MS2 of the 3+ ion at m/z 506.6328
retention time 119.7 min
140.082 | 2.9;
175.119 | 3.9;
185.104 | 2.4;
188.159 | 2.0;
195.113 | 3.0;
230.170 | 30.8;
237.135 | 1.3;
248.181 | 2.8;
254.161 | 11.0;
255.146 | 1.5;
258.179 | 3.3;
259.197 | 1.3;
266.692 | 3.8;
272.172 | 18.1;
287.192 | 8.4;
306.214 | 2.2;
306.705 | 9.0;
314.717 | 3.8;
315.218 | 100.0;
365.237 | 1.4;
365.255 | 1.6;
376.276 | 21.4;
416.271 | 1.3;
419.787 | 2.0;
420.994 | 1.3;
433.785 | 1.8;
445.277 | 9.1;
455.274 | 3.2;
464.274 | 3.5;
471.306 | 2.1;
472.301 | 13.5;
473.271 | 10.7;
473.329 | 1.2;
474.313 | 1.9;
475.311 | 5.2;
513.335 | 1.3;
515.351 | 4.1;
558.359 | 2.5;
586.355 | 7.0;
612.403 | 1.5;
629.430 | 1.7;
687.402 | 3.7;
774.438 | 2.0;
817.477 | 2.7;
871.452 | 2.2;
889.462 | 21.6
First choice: [TMT6plex]-GWLTSDPRK[TMT6plex] - confident
Calculated monoisotopic mass: 1516.8768 Da; Intensity explained: 74%; Bonds covered: 8 of 8; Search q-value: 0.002; Protein: Fibrinogen beta chain (FGB, P02675); Protein positions: 414-422; Organism: Homo sapiens
Fragment matches: y3(2+) = 315.218, cleaved tag = 230.170, b6 = 889.462, y1 = 376.276, int. PR = 254.161, b2 = 473.271, a2 = 445.277, y3-NH3(2+) = 306.705, b1 = 287.192, b3 = 586.355, y2-NH3 = 515.351, y2(2+) = 266.692, b4 = 687.402, y2-NH3(2+) = 258.179, a3 = 558.359, b6-H2O = 871.452, b5 = 774.438, y3 = 629.430, y3-NH3 = 612.403, a1 = 259.197

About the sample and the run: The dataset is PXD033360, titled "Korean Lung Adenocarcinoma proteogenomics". The sample under study is from Homo sapiens. Conditions of this sample: material: lung tissue; clinical group: never-smoker lung adenocarcinoma without EGFR or ALK alteration; extract: tryptic peptides, high-pH reversed-phase fraction, global proteome; fraction: 21. Proteolytic enzyme: trypsin. The mass spectrometer used was Q Exactive, with HCD as the fragmentation method.